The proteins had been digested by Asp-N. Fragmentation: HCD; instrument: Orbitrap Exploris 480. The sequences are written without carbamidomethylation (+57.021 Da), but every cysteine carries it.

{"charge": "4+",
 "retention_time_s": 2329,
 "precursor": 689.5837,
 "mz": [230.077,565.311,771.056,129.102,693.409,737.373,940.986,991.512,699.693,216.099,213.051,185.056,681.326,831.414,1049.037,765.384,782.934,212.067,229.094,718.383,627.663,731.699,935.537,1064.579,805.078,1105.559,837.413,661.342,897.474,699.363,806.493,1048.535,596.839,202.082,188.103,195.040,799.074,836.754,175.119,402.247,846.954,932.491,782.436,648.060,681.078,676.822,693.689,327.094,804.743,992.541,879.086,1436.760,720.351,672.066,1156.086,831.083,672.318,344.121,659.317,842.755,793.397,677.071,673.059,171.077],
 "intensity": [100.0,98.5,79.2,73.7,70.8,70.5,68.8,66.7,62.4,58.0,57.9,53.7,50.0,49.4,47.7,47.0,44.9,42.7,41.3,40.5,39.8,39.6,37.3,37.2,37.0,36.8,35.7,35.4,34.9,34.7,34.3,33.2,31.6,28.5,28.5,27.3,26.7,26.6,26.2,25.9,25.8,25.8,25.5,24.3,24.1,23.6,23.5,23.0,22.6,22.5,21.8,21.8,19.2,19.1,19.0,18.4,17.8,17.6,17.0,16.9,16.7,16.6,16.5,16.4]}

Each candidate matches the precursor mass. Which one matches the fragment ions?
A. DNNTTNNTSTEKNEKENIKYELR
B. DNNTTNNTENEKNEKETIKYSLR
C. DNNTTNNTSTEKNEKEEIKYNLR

DNNTTNNTSTEKNEKEEIKYNLR, option C.

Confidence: 99%
Peak annotations: 175.12 -> y1 | 188.10 -> internal NT-CO | 202.08 -> a2 | 212.07 -> b2-H2O | 213.05 -> b2-NH3 | 216.10 -> internal NT | 229.09 -> internal NN | 230.08 -> b2 | 327.09 -> b3-NH3 | 344.12 -> b3 | 402.25 -> y3 | 565.31 -> y4 | 596.84 -> y9(2+) | 627.66 -> y15(3+) | 661.34 -> y16(3+) | 693.41 -> y5 | 699.36 -> y17(3+) | 699.69 -> y17(3+) isotope | 718.38 -> y11(2+) | 737.37 -> y18(3+) | 771.06 -> y19(3+) | 782.44 -> y12(2+) | 782.93 -> y12(2+) isotope | 804.74 -> y20(3+) | 805.08 -> y20(3+) isotope | 806.49 -> y6 | 842.76 -> y21(3+) | 846.95 -> y13(2+) | 897.47 -> y14(2+) | 932.49 -> y15-NH3(2+) | 935.54 -> y7 | 940.99 -> y15(2+) | 991.51 -> y16(2+) | 1048.54 -> y17(2+) | 1049.04 -> y17(2+) isotope | 1064.58 -> y8 | 1105.56 -> y18(2+) | 1156.09 -> y19(2+)